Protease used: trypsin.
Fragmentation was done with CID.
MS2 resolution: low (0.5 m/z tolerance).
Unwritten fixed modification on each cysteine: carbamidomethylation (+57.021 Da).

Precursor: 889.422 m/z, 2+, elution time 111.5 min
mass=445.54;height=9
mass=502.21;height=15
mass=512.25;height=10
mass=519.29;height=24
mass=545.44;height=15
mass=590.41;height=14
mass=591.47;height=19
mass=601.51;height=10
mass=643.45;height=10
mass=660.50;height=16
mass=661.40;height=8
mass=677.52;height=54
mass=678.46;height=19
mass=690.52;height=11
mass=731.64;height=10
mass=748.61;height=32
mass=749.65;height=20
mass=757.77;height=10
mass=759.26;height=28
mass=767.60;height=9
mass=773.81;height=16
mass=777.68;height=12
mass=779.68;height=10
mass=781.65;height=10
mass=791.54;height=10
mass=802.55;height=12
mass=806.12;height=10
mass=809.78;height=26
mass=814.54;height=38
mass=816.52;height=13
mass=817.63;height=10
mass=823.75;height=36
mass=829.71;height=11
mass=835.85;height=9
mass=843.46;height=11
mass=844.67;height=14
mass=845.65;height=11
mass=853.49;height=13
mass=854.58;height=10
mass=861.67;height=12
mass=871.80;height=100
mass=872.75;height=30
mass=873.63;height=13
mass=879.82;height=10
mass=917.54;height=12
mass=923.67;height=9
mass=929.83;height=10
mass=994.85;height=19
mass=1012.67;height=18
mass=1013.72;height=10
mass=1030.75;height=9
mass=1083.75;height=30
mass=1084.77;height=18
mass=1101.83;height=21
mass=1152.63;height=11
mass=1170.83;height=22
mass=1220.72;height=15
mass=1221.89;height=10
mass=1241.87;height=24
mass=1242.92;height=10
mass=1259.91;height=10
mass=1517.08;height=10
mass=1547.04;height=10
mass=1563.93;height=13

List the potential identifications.
1. TIDDLEETLASAKEEN (confidence 0.99)

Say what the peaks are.
| m/z | ion |
|---|---|
| 519.29 | y4 |
| 590.41 | y5 |
| 677.52 | y6 |
| 748.61 | y7 |
| 861.67 | y8 |
| 1220.72 | y11 |
| 1563.93 | y14 |
| 445.54 | b4 |
| 816.52 | b7 |
| 917.54 | b8 |
| 1030.75 | b9 |
| 1101.83 | b10 |
| 1259.91 | b12 |
| 1517.08 | b14 |
| 823.75 | b15(2+) |
| 660.50 | y6-NH3 |
| 1012.67 | b9-H2O |
| 1083.75 | b10-H2O |
| 1170.83 | b11-H2O |
| 1241.87 | b12-H2O |
| 661.40 | y6-NH3 isotope |
| 678.46 | y6 isotope |
| 749.65 | y7 isotope |
| 1013.72 | b9-H2O isotope |
| 1084.77 | b10-H2O isotope |
| 1221.89 | y11 isotope |
| 1242.92 | b12-H2O isotope |

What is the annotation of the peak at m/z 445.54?
The signal at m/z 445.54 is annotated b4: the first 4 residues (TIDD), charge 1+.

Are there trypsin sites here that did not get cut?
1 missed, following K13.

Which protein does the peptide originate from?
Isoform 2 of Tropomyosin beta chain (TPM2, P07951-2), residues 252 to 267 (other genes whose proteins hold it: 1).

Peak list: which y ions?
y4, y5, y6, y7, y8, y11 and y14.